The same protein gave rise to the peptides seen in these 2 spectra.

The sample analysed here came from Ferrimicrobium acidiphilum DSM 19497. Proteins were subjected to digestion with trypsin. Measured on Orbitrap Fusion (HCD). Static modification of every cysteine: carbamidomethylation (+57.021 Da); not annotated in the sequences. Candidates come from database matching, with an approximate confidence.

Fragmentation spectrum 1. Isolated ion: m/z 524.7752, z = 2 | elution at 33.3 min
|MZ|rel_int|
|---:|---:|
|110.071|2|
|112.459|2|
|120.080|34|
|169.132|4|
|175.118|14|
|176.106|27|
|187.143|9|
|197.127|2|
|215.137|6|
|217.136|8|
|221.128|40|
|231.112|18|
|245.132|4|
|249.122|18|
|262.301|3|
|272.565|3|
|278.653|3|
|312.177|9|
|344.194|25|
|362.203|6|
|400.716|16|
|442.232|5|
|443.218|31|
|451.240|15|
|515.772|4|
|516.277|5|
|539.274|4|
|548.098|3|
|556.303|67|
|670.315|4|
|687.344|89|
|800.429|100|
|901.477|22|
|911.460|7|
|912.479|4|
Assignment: FTLMLMHR (prob. 99%)
Matched peaks: [(110.071, "immonium H"), (120.080, "immonium F"), (175.118, "y1"), (187.143, "internal TL-CO"), (197.127, "internal TL-H2O"), (215.137, "internal TL"), (217.136, "internal LM-CO"), (221.128, "a2"), (231.112, "b2-H2O"), (245.132, "internal LM"), (249.122, "b2"), (278.653, "y4^2"), (312.177, "y2"), (344.194, "b3-H2O"), (362.203, "b3"), (400.716, "y6^2"), (442.232, "y7-H2O^2"), (443.218, "y3"), (451.240, "y7^2"), (515.772, "precursor-H2O^2"), (516.277, "precursor-H2O^2 M+1"), (539.274, "y4-NH3"), (556.303, "y4"), (670.315, "y5-NH3"), (687.344, "y5"), (800.429, "y6"), (901.477, "y7")]

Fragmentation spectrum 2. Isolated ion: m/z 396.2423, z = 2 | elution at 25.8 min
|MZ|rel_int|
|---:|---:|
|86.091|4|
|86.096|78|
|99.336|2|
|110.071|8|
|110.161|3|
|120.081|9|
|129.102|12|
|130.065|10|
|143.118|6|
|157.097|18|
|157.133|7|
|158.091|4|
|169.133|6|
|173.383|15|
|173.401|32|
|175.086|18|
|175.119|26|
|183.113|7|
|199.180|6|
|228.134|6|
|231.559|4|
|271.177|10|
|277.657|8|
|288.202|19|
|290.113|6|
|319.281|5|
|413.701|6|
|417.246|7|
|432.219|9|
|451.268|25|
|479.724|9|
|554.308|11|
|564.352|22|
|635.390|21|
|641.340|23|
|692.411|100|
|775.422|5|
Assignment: VGALYLR (prob. 99%)
Matched peaks: [(86.096, "immonium L/I"), (129.102, "a2"), (157.097, "b2"), (158.091, "y1-NH3"), (175.119, "y1"), (228.134, "b3"), (271.177, "y2-NH3"), (288.202, "y2"), (451.268, "y3"), (564.352, "y4"), (635.390, "y5"), (692.411, "y6")]

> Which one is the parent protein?
Esterase EstB (estB, A0A0D8FW47).

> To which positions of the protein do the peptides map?
VGALYLR (240-246), FTLMLMHR (284-291).

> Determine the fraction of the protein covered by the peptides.
Coverage 4% (15/407 residues).